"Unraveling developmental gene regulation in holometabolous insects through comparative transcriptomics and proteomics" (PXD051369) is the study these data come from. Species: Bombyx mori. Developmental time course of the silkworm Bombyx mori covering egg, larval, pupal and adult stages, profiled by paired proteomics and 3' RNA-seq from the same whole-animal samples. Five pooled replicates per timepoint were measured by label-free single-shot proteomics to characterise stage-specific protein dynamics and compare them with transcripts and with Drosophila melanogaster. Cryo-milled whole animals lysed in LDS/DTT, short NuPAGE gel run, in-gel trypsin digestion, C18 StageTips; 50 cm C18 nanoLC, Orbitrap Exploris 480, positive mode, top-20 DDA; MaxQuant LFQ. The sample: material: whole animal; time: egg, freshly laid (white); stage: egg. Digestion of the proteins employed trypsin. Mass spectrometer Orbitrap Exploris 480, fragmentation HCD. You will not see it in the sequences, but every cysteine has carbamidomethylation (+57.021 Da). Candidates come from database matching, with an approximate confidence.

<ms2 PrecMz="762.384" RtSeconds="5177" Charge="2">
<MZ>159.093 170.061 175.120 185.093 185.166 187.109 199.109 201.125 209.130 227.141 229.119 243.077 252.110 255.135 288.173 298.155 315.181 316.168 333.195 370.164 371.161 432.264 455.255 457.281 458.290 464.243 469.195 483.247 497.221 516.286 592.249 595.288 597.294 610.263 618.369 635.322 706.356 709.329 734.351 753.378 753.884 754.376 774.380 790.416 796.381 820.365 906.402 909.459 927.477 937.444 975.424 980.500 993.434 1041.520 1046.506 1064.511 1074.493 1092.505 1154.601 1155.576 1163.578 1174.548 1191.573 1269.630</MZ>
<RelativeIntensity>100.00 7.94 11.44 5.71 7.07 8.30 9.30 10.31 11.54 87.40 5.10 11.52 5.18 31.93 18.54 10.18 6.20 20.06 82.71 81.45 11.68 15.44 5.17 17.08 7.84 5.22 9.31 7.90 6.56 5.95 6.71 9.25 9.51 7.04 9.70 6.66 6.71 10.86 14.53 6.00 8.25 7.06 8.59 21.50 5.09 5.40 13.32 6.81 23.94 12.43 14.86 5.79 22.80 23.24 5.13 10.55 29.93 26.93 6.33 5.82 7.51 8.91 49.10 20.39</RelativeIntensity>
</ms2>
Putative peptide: (+26)-EVDINHGDSVVWK
Match probability: 0.90
Protein match: Egg-specific protein (693022, Q17219); Protein positions: 120-132; Organism: Bombyx mori; Measured neutral mass: 1522.753 Da; Stretches of unproven order: E1-V2, G7-D8, W12-K13
Annotation: 159.093 imm W, 187.109 SV internal, 201.125 DI-CO internal, 227.141 a2, 229.119 DI internal, 252.110 NH internal, 255.135 b2, 315.181 y2-H2O, 316.168 y2-NH3, 333.195 y2, 370.164 b3, 432.264 y3, 455.255 a4, 464.243 y8++, 483.247 b4, 497.221 b9++, 597.294 b5, 618.369 y5, 635.322 y11++, 706.356 a6, 734.351 b6, 753.378 precursor-H2O++, 753.884 precursor-H2O++ 13C, 790.416 y7, 906.402 b8, 909.459 y8-H2O, 927.477 y8, 975.424 b9-H2O, 993.434 b9, 1041.520 y9, 1064.511 a10, 1074.493 b10-H2O, 1092.505 b10, 1154.601 y10, 1163.578 a11, 1174.548 b11-NH3, 1191.573 b11, 1269.630 y11